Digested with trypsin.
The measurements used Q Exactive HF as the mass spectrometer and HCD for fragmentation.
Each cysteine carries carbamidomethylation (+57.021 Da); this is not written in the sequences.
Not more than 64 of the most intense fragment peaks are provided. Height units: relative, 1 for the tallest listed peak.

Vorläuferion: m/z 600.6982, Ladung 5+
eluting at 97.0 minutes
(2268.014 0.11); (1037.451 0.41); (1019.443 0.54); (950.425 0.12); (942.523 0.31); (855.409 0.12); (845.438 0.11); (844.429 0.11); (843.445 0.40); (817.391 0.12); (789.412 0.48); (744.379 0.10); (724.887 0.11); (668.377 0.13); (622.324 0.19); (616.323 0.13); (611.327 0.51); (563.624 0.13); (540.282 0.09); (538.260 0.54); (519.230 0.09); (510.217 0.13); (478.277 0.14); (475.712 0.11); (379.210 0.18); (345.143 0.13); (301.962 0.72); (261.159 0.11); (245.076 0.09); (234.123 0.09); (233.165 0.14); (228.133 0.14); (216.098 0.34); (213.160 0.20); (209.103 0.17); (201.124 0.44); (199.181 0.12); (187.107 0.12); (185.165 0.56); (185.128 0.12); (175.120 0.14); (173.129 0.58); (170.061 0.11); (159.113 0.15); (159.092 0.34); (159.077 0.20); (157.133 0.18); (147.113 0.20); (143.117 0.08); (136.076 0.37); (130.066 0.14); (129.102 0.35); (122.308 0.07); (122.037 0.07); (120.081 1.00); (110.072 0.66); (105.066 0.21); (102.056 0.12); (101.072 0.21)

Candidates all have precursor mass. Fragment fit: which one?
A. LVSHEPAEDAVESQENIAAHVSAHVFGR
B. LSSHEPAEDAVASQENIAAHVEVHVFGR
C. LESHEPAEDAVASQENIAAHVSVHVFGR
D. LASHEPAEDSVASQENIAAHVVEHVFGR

Chosen: D (LASHEPAEDSVASQENIAAHVVEHVFGR). For the b and y ions, the match counts are 4 for A, 12 for B, 3 for C and 16 for D.

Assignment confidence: 99%
Assigned peaks: y1 = 175.12; y3 = 379.21; y4 = 478.28; y6 = 744.38; y7 = 843.45; y8 = 942.52; y9^2+ = 540.28; y11^2+ = 611.33; y13^2+ = 724.89; y14^2+ = 789.41; b2 = 185.13; b5 = 538.26; b9 = 950.43; b9^2+ = 475.71; b10 = 1037.45; b10^2+ = 519.23; y15-18^2+ = 844.43; b8-18 = 817.39; b10-18 = 1019.44; b10-18^2+ = 510.22; a2 = 157.13; int(AS) = 159.08; int(SV-28) = 159.11; int(SV) = 187.11; int(AH) = 209.10; int(SQ) = 216.10; int(NI) = 228.13; int(ED) = 245.08; int(SQE) = 345.14; Imm-Q = 101.07; Imm-E = 102.06; Imm-H = 110.07; Imm-F = 120.08